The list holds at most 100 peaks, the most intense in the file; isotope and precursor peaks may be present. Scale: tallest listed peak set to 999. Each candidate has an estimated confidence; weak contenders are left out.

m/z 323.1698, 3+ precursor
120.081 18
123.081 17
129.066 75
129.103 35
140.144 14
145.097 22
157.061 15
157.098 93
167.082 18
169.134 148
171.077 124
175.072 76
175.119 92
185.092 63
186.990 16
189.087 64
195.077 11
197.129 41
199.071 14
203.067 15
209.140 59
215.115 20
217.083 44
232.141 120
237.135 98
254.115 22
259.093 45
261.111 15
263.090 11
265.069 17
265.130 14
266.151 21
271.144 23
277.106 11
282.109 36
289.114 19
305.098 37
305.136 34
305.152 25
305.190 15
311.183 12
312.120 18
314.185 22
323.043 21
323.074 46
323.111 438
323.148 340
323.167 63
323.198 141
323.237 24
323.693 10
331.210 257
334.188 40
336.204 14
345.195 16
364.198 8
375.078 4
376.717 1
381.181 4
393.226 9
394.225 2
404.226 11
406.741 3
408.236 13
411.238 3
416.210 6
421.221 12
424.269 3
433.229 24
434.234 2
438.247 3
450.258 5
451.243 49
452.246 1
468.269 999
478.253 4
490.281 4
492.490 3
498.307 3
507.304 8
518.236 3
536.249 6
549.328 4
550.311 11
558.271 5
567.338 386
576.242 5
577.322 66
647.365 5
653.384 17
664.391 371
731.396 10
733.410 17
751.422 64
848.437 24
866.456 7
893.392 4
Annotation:
468.269 y4
567.338 y5
664.391 y6
331.210 y3
169.134 internal-PV-CO
232.141 y2
237.135 internal-VH
157.098 internal-VG
175.119 y1
175.072 internal-DS-CO
189.087 a2
751.422 y7
185.092 internal-SP
209.140 internal-VH-CO
451.243 y4-NH3
217.083 b2
197.129 internal-PV
334.188 internal-PVH
129.103 internal-VG-CO
848.437 y8-H2O
314.185 y3-NH3
215.115 y2-NH3
167.082 internal-SP-H2O
733.410 y7-H2O
203.067 internal-DS
336.204 internal-VHV
199.071 b2-H2O
421.221 internal-SPVH
550.311 y5-NH3
393.226 internal-VHVG
866.456 y8
647.365 y6-NH3
450.258 y4-H2O
490.281 internal-PVHVG
452.246 y4-NH3+i
Potential peptides: {"TDSPVHVGR": "secure, 99%"}
Mods: none; Elemental formula: C40H66N14O14; Theoretical neutral mass: 966.4883 Da; Bonds covered: 8 of 8; Source protein: Bridge-like lipid transfer protein family member 1 (BLTP1, Q2LD37); Protein positions: 2271-2279; Protein's organism: Homo sapiens; Neutral mass: 966.488 Da; Order not shown by the fragments: none

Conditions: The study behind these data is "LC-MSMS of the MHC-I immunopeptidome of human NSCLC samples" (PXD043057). The sample was taken from Homo sapiens. Recorded for this sample: material: lung tumor tissue; clinical group: non-small cell lung carcinoma; extract: MHC class I immunoprecipitation (W6/32), eluted peptides. Prep note: protease digestion skipped. MS/MS acquired on orbitrap.